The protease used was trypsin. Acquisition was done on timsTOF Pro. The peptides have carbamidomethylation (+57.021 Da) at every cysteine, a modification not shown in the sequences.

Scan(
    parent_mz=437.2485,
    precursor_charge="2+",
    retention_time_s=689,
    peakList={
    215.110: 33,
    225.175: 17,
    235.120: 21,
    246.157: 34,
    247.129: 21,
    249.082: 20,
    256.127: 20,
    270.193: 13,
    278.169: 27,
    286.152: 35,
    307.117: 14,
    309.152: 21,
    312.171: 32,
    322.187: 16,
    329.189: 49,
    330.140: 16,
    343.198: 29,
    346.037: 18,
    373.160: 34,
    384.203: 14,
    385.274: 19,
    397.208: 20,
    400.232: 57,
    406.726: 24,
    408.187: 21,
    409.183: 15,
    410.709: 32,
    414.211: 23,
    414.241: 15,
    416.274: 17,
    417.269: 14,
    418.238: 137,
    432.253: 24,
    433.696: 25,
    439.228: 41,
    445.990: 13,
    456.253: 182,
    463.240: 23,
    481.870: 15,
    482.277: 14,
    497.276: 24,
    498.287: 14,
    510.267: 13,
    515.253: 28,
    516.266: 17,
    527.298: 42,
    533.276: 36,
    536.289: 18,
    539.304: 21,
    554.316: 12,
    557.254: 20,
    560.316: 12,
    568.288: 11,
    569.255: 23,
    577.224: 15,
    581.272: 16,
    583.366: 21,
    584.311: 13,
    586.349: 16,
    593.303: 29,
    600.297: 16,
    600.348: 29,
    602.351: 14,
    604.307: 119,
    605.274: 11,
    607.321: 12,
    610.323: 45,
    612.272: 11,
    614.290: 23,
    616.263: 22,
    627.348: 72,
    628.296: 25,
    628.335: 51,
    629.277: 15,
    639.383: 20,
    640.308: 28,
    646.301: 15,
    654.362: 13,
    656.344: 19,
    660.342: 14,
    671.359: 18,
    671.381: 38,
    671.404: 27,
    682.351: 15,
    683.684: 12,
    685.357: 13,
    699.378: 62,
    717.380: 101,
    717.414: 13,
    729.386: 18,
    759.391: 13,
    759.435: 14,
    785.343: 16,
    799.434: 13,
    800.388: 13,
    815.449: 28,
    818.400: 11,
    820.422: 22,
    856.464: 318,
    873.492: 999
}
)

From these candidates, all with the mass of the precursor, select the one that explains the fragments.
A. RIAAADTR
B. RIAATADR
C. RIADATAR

Candidate C.

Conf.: 99%
Peaks accounted for: precursor (873.492); b4 (456.253); y4 (418.238); y6 (604.307); y7 (717.380); b7 (699.378); y4-H2O (400.232); b6 (628.335); y3-H2O (329.189); b6-H2O (610.323); b5 (527.298); b4-NH3 (439.228); a7 (671.381); y5 (533.276); y2 (246.157); a6 (600.348); y5-H2O (515.253); b7-NH3 (682.351); b2 (270.193); b5-NH3 (510.267)